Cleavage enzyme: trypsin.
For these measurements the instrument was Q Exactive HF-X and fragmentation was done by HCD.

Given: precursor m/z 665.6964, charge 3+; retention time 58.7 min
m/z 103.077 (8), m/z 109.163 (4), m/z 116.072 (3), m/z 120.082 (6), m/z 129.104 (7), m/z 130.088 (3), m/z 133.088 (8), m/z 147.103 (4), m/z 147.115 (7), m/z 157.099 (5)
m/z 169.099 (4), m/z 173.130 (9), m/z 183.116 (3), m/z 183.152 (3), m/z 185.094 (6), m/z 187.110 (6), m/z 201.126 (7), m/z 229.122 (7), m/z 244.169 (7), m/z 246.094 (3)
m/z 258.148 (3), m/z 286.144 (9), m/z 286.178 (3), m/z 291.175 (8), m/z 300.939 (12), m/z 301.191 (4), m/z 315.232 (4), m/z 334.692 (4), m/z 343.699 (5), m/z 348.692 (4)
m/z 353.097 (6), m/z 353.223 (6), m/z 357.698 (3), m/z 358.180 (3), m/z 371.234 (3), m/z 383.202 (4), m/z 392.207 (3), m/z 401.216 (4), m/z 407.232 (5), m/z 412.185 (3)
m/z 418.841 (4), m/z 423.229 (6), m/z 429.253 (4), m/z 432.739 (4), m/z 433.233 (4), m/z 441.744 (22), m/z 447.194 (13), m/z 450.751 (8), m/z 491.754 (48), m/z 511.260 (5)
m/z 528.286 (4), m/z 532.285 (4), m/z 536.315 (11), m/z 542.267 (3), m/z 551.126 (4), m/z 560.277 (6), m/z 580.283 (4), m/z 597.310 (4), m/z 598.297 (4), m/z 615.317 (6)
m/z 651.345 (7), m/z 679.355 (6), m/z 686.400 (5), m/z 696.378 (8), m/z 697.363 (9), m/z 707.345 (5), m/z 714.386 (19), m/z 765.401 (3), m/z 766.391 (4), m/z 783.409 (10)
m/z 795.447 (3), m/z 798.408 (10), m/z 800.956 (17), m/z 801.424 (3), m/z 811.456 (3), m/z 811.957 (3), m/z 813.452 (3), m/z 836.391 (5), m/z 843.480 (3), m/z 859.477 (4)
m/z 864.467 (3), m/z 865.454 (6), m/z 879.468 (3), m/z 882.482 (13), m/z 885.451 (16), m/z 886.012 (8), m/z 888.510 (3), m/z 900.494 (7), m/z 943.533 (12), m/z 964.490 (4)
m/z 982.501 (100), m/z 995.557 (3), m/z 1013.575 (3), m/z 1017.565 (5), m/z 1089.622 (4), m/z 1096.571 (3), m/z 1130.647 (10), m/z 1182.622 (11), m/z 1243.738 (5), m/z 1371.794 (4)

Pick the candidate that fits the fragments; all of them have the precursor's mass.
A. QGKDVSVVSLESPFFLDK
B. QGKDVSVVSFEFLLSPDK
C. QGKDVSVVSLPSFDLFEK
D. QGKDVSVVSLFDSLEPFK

C - QGKDVSVVSLPSFDLFEK.

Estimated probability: 0.99
Marked peaks: 982.501 y8; 491.754 y8++; 441.744 b9-H2O++; 714.386 b7; 885.451 y7; 882.482 b9-H2O; 447.194 int PSFD; 1182.622 y10; 536.315 y4; 798.408 y6; 697.363 b7-NH3; 173.130 int SL-CO; 450.751 b9++; 696.378 b7-H2O; 229.122 int DL; 900.494 b9; 201.126 int SL; 651.345 y5; 147.115 y1; 129.104 y1-H2O; 187.110 int VS; 423.229 y3; 120.082 immonium F; 185.094 int PS; 615.317 b6; 560.277 int PSFDL; 511.260 b5-NH3; 407.232 b8++; 707.345 int PSFDLF; 157.099 int PS-CO; 964.490 y8-H2O; 597.310 b6-H2O; 169.099 int VS-H2O; 598.297 b6-NH3; 528.286 b5; 348.692 b7-H2O++; 813.452 b8; 130.088 y1-NH3; 258.148 y2-H2O; 183.116 int SL-H2O; 1013.575 b10; 412.185 b4-NH3; 995.557 b10-H2O; 357.698 b7++; 795.447 b8-H2O; 286.178 int VSV